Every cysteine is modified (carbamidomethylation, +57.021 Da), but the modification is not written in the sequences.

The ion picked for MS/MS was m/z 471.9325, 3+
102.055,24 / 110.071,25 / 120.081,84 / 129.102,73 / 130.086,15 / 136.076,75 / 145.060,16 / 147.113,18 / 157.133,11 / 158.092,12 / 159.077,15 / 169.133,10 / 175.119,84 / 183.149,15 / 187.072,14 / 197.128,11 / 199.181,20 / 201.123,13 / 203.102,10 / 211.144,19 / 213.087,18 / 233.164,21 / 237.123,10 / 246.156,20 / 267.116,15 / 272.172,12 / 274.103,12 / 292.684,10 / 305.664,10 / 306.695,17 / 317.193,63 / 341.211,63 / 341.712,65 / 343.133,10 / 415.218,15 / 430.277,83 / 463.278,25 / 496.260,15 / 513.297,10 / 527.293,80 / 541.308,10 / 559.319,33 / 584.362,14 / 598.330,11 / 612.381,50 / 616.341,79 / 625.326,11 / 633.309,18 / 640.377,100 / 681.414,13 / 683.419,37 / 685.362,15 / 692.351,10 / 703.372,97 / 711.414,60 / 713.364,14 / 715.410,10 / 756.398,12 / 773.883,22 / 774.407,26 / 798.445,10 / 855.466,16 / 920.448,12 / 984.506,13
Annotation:
| m/z | ion |
|---|---|
| 175.119 | y_1 |
| 246.156 | y_2 |
| 317.193 | y_3 |
| 430.277 | y_4 |
| 559.319 | y_5 |
| 616.341 | y_6 |
| 703.372 | y_7 |
| 774.407 | y_8 |
| 527.293 | b_5 |
| 640.377 | b_6 |
| 711.414 | b_7 |
| 798.445 | b_8 |
| 855.466 | b_9 |
| 984.506 | b_10 |
| 158.092 | y_1-NH3 |
| 541.308 | y_5-H2O |
| 598.330 | y_6-H2O |
| 685.362 | y_7-H2O |
| 756.398 | y_8-H2O |
| 102.055 | a_1 |
| 612.381 | a_6 |
| 683.419 | a_7 |
| 145.060 | int. SG |
| 159.077 | int. AS |
| 187.072 | int. GE |
| 274.103 | int. SGE |
Candidate peptides:
1. ERALGLASGELAAR 99%
Modifications: none; Theoretical neutral mass: 1412.7736 Da; Precursor mass error: +1.5 ppm; Share of listed intensity explained: 54%; Bonds covered: 9 of 13; From protein: Immunity-related GTPase family Q protein (IRGQ, Q8WZA9); Protein positions: 531-544; Protein's organism: Homo sapiens; Neutral mass: 1412.776 Da; Residues whose order the peaks leave open: E1-G5

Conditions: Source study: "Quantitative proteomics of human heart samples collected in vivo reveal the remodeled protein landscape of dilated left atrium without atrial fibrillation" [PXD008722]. The biological source of the sample is Homo sapiens. Sample details: material: right atrium biopsy; clinical group: mitral valve regurgitation; fraction: 7. Proteins were proteolysed with trypsin. The mass spectrometer used was Q Exactive, with HCD as the fragmentation method.